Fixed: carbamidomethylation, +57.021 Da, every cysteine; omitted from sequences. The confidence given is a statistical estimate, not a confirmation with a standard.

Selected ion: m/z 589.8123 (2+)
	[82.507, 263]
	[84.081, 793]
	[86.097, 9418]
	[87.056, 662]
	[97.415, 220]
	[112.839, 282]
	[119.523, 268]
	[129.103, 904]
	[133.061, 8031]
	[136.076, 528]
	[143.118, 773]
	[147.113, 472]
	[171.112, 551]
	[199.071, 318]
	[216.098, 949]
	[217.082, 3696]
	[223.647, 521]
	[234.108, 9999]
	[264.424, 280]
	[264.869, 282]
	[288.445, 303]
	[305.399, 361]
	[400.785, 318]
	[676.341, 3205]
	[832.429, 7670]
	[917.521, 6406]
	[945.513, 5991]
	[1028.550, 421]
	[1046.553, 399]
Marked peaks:
* 86.097 = imm L/I
* 87.056 = imm N
* 133.061 = y1
* 143.118 = internal GI-28
* 171.112 = internal GI
* 216.098 = y2-18
* 217.082 = y2-17
* 234.108 = y2
* 676.341 = b6
* 832.429 = b8
* 917.521 = a9
* 945.513 = b9
* 1028.550 = b10-18
* 1046.553 = b10
Ranking:
1) VRTFGDVGITN [good]
Molecular formula: C51H83N15O17
Theoretical neutral mass: 1177.6091 Da
Cleavages seen: 4 of 10
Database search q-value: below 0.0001
Protein: DNA primase DnaG (dnaG, A0A060HGP2)
Taxon: Nitrososphaera viennensis
Neutral mass: 1177.610 Da

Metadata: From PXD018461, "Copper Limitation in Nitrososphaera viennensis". The sample derives from Nitrososphaera viennensis EN76. Recorded for this sample: strain: EN76; material: cells; treatment: copper limitation (TETA chelator); time: 13 days; extract: TRIzol protein extract. Cleavage enzyme: trypsin. The mass spectrometer was Q Exactive Plus. The peak lists were processed by MaxQuant, which moves fragments of known charge to their 1+ m/z.